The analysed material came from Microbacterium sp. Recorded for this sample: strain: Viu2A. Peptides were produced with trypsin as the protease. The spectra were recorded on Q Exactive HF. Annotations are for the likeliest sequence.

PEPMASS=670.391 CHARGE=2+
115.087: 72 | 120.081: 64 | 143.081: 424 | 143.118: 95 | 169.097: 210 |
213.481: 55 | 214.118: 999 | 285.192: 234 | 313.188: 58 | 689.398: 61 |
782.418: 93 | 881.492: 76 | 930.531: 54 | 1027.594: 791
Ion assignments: b3 at 214.118, y10 at 1027.594, b2 at 143.081, a4 at 285.192, a2 at 115.087, y6 at 689.398, b4 at 313.188, y9 at 930.531
Leading candidate: AAAVPGALWTGVVK
Conf.: 0.90
Mods: none; Chemical formula: C63H102N16O16; Share of listed intensity explained: 82%; Cleavages seen: 5 of 13; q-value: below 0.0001; Order not shown by the fragments: G6-L8, W9-K14